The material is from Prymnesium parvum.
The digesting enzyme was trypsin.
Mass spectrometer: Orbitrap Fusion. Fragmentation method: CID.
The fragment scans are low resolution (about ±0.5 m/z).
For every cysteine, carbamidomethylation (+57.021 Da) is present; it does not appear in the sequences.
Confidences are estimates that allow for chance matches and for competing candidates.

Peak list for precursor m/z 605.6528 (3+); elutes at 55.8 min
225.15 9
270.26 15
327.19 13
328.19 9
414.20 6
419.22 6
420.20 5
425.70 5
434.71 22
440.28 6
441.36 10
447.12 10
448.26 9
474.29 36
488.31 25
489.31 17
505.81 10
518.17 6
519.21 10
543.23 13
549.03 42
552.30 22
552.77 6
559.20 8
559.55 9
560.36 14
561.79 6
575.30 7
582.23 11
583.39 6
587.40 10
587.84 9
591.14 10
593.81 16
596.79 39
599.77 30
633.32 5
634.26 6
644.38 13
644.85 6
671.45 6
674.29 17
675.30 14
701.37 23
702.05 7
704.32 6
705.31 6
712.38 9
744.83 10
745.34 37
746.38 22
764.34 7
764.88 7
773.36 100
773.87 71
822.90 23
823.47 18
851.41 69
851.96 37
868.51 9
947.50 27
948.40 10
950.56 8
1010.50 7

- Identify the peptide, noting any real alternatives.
  1. IGVGSNALRPSSTTPAMR (99%)

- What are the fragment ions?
  474.29 (y4) | 575.30 (y5) | 947.50 (y9) | 552.30 (y10^2+) | 644.38 (y12^2+) | 701.37 (y13^2+) | 745.34 (y14^2+) | 773.36 (y15^2+) | 822.90 (y16^2+) | 549.03 (y16^3+) | 851.41 (y17^2+) | 270.26 (b3) | 327.19 (b4) | 414.20 (b5) | 712.38 (b8) | 868.51 (b9) | 434.71 (b9^2+) | 671.45 (b14^2+) | 948.40 (y9 iso1)

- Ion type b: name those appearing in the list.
  b3, b4, b5, b8, b9 and b14.

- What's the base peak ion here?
  What appears at m/z 773.36 is y15^2+, namely the last 15 residues (GSNALRPSSTTPAMR), charge 2+.